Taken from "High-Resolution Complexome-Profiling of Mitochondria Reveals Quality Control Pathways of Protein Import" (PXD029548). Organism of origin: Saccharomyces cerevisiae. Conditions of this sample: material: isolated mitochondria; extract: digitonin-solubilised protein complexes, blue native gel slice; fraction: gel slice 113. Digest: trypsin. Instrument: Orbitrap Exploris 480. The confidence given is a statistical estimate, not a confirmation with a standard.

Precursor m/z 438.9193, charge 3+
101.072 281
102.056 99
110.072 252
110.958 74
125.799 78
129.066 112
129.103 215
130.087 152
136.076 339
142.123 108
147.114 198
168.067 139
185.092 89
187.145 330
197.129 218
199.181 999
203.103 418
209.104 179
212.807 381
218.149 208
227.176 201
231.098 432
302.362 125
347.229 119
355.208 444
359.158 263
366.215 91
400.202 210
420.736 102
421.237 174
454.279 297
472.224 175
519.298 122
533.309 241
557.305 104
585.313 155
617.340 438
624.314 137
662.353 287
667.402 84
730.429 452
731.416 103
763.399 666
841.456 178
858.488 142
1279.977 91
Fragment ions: 147.114 y1 +K | 218.149 y2 +A | 355.208 y3 +H | 454.279 y4 +V | 617.340 y5 +Y | 730.429 y6 +L | 858.488 y7 +Q | 227.176 b2 +LI | 585.313 b5 +TEQ | 129.103 y1-18 | 130.087 y1-17 | 841.456 y7-17 | 421.237 y7-17(2+) | 199.181 a2 | 203.103 internal TE-28 | 209.104 internal HA | 231.098 internal TE | 359.158 internal TEQ | 101.072 immonium Q | 102.056 immonium E | 110.072 immonium H | 136.076 immonium Y
Peptide call: LITEQLYVHAK, probability 0.99
PTMs: none; Molecular formula: C61H99N15O17; Monoisotopic mass: 1313.7343 Da; Precursor mass error: +1.3 ppm; Intensity explained: 61%; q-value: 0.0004; Protein match: Phospholipase D1 (SPO14, P36126); Residues the ladder does not order: T3-E4